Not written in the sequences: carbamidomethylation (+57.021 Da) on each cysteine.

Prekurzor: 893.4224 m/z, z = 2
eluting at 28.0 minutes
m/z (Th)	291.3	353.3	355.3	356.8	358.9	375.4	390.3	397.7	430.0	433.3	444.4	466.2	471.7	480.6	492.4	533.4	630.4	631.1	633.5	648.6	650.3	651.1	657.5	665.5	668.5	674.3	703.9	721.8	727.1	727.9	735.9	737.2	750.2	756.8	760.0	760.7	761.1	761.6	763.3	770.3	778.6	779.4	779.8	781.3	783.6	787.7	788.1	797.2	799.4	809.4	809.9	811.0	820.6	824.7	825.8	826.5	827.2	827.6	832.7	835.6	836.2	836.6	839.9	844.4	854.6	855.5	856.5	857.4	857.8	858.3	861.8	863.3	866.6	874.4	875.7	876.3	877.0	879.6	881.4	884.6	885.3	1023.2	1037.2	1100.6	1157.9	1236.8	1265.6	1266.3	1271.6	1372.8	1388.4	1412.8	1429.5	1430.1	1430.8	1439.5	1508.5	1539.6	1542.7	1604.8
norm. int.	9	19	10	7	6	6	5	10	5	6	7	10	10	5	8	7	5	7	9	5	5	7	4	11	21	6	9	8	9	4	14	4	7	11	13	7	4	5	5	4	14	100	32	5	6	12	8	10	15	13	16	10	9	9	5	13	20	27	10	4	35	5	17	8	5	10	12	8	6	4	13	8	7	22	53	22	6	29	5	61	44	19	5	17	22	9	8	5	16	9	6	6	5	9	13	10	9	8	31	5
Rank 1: VEKGTNGTDSEFYNPK (very strong, 99%)
Chemical formula: C77H116N20O29
Calculated monoisotopic mass: 1784.8217 Da
Precursor error: +4.8 ppm
Observed mass: 1784.830 Da
Assignments:
  633.5 b12++
  668.5 y5+
  779.4 y14++
  820.6 b15++
  866.6 y7-H2O+
  1100.6 y9+
  1265.6 b12+
  1271.6 y11+
  1372.8 y12+
  1412.8 y13-NH3+
  1542.7 b14+

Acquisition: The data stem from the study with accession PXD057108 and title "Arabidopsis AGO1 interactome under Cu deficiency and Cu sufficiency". organism=Arabidopsis thaliana. Seedlings grown 12 days on Cu-sufficient or Cu-deficient plates; TST-AGO1 complexes purified on Strep-Tactin XT; short SDS-PAGE, in-gel trypsin digestion, C18 desalting; nanoLC C18 60 min gradient, Orbitrap Fusion positive DDA Top50 with CID ion-trap MS/MS. enzyme=trypsin. Data were collected with CID fragmentation on Orbitrap Fusion. Fragment tolerance: 0.5 m/z.